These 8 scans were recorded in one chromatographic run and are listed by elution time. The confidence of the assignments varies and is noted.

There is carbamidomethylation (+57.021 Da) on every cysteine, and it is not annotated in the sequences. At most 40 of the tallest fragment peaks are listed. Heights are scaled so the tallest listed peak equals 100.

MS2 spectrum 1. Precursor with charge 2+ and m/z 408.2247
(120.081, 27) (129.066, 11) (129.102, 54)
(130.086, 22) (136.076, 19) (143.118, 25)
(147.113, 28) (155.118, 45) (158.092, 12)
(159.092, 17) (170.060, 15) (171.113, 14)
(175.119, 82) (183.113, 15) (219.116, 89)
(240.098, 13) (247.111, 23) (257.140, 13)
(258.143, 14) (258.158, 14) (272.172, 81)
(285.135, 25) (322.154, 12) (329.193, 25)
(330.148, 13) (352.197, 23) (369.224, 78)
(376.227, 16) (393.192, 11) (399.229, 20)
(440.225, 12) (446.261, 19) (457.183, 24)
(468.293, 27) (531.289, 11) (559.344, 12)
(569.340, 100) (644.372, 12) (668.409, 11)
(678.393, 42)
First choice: M[Oxidation]VTVPPR
Match probability: 0.99
Explained intensity: 51%
Fragment ions:
| m/z | ion |
|---|---|
| 569.34 | y5 |
| 219.12 | a2 |
| 175.12 | y1 |
| 272.17 | y2 |
| 369.22 | y3 |
| 468.29 | y4 |
| 352.20 | y3-NH3 |
| 247.11 | b2 |
| 376.23 | precursor-CH4SO^2 |
| 183.11 | b2-CH4SO |
| 330.15 | b3-H2O |
| 158.09 | y1-NH3 |
| 668.41 | y6 |

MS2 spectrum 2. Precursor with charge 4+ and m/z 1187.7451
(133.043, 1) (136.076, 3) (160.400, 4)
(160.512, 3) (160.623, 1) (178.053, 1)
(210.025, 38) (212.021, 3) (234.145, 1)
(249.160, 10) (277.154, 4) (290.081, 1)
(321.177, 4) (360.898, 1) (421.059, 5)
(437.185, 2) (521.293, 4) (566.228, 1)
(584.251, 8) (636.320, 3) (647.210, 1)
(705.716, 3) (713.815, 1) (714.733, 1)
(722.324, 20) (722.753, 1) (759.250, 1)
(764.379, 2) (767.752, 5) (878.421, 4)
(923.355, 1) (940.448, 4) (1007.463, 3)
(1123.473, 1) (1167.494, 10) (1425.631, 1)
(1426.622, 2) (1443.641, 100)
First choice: no peptide assigned

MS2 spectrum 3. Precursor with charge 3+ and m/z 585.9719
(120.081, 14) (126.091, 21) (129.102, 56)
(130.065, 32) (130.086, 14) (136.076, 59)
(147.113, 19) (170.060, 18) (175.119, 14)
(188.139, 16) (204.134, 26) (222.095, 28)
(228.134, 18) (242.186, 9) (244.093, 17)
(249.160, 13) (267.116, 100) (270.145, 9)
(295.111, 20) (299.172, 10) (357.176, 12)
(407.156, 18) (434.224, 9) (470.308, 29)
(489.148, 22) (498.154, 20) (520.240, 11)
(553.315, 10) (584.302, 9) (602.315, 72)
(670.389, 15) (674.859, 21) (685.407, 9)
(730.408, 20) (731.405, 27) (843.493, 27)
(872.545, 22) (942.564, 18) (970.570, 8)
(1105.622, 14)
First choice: MYLNEYVLKPATEGK
Match probability: 0.99
Explained intensity: 68%
Fragment ions:
| m/z | ion |
|---|---|
| 267.12 | a2 |
| 602.32 | y6 |
| 136.08 | Imm-Y |
| 129.10 | y1-H2O |
| 843.49 | y8 |
| 731.41 | y13^2 |
| 204.13 | y2 |
| 674.86 | y12^2 |
| 295.11 | b2 |
| 730.41 | y7 |
| 147.11 | y1 |
| 228.13 | LN internal |
| 407.16 | NEY internal |
| 942.56 | y9 |
| 244.09 | NE internal |
| 1105.62 | y10 |
| 130.09 | y1-NH3 |
| 357.18 | LNE internal |
| 520.24 | YLNE internal |
| 553.32 | y10^2 |
| 270.15 | PAT internal |
| 434.22 | y4 |
| 584.30 | y6-H2O |
| 242.19 | LK internal |

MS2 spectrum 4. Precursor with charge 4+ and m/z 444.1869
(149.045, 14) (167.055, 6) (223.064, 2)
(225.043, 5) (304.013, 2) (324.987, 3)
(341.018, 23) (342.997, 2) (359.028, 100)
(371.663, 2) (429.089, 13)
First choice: unassigned

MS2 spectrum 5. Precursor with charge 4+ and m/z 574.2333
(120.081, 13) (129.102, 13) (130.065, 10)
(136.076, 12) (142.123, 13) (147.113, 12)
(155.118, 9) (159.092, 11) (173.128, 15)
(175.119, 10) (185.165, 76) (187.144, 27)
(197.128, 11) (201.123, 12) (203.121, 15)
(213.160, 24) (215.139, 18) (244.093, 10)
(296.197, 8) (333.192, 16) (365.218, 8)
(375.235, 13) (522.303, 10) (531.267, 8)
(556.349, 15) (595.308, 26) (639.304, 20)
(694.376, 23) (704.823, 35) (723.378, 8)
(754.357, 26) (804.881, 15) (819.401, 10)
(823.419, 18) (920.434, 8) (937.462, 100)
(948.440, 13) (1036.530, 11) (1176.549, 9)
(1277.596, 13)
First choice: none found

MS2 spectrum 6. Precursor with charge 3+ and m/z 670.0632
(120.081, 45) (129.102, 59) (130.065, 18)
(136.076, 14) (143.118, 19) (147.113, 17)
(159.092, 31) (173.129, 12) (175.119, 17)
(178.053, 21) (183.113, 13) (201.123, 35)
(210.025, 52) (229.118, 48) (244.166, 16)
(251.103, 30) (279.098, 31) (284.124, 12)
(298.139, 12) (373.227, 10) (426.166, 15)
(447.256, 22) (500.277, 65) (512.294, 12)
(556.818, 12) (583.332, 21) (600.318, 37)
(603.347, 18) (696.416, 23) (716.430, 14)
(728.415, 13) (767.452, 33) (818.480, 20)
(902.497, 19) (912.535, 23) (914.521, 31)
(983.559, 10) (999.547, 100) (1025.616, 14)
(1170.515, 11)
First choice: KMLPEASLLIAIKPVCPK
Match probability: 0.90
Explained intensity: 24%
Fragment ions:
| m/z | ion |
|---|---|
| 129.10 | y1-H2O |
| 600.32 | y5 |
| 696.42 | b13-NH3^2 |
| 912.54 | y8 |
| 818.48 | y15^2 |
| 147.11 | y1 |
| 244.17 | y2 |
| 1025.62 | y9 |
| 728.42 | y6 |
| 983.56 | b9 |
| 373.23 | b3 |
Apparently also in the isolation window: EVLPGEIVEISR (2+, m/z 670.88): y1 175.12, b2 229.12, y5 603.35, y6 716.43, y8 902.50, y9 999.55

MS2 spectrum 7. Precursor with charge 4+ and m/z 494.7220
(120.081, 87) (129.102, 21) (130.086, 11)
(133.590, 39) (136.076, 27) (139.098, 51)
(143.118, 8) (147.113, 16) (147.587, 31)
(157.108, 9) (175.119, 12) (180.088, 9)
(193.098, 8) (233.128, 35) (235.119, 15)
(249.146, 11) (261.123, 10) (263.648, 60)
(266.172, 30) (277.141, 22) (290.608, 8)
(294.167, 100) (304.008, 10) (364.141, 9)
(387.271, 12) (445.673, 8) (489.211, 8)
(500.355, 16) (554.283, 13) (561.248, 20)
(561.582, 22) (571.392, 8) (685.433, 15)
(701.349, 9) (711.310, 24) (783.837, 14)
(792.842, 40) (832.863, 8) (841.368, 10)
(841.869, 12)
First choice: no confident match

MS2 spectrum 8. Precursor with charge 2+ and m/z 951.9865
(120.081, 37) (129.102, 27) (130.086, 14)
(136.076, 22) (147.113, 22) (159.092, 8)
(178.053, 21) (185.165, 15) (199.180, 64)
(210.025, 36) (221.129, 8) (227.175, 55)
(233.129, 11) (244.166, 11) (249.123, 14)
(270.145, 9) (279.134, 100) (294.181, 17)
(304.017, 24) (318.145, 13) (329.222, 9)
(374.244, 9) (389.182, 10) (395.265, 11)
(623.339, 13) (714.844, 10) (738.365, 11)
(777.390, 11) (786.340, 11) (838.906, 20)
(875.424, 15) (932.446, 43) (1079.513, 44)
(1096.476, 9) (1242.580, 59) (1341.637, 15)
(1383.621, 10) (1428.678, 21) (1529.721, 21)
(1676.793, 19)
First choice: LIFTSVYFGHDSELFK
Match probability: 0.99
Explained intensity: 64%
Fragment ions:
| m/z | ion |
|---|---|
| 199.18 | a2 |
| 1242.58 | y10 |
| 227.18 | b2 |
| 1079.51 | y9 |
| 932.45 | y8 |
| 120.08 | Imm-F |
| 129.10 | y1-H2O |
| 147.11 | y1 |
| 136.08 | Imm-Y |
| 1428.68 | y12 |
| 1529.72 | y13 |
| 838.91 | y14^2 |
| 1676.79 | y14 |
| 294.18 | y2 |
| 875.42 | y7 |
| 1341.64 | y11 |
| 130.09 | y1-NH3 |
| 249.12 | FT internal |
| 623.34 | y5 |
| 738.37 | y6 |
| 714.84 | y12^2 |
| 374.24 | b3 |
| 221.13 | FT-CO internal |

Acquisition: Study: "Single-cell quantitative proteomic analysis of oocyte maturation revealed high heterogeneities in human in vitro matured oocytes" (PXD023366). organism=Homo sapiens. The digestion used trypsin. Fragmentation by HCD; spectra measured on Q Exactive HF.